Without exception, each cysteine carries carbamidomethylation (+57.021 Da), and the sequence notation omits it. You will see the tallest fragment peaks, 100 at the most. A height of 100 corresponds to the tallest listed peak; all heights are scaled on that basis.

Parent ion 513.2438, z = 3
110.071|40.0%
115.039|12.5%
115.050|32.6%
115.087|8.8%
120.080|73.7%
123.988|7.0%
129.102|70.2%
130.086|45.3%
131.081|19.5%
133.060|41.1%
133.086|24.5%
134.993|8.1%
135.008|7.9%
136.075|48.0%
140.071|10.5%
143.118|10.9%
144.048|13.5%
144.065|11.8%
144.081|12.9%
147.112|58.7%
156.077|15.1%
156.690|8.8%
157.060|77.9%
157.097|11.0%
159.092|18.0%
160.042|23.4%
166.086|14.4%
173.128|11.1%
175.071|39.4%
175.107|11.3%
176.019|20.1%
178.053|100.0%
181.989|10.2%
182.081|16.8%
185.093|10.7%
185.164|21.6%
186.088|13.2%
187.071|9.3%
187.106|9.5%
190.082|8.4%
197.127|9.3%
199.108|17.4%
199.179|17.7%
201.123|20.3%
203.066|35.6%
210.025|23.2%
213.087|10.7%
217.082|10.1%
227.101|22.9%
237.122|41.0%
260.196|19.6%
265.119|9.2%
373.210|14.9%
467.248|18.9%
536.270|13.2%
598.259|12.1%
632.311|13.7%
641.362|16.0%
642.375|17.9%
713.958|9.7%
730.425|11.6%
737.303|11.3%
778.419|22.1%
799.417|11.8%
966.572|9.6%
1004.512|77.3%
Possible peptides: {"SDETTPEHSFFLK": "99%"}
Modifications: none | Elemental formula: C69H100N16O24 | Calculated monoisotopic mass: 1536.7096 Da | Share of listed intensity explained: 34% | Cleavages seen: 6 of 12 | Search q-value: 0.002 | From protein: Protein phosphatase Slingshot homolog 2 (Ssh2, Q5SW75) | Taxon: Mus musculus | Residues whose order the peaks leave open: S1-D2, E3-T5, P6-E7, S9-F11
Marked peaks: y1 +K at 147.112 | y2 +L at 260.196 | y5 +SFF at 641.362 | y6 +H at 778.419 | y8 +PE at 1004.512 | b2 +SD at 203.066 | y1-H2O at 129.102 | y1-NH3 at 130.086 | a2 at 175.071 | internal PEHSF at 598.259 | immonium H at 110.071 | immonium F at 120.080

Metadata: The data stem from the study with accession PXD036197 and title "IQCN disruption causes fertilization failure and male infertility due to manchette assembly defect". The biological material was derived from Mus musculus. Conditions of this sample: strain: C57BL/6J; material: testis; time: 8 weeks of age; extract: calmodulin immunoprecipitation eluate. Digestion enzyme: trypsin. Measurements were performed with Q Exactive HF as the instrument. Where isotope peaks gave a fragment's charge, it was converted to its singly charged m/z.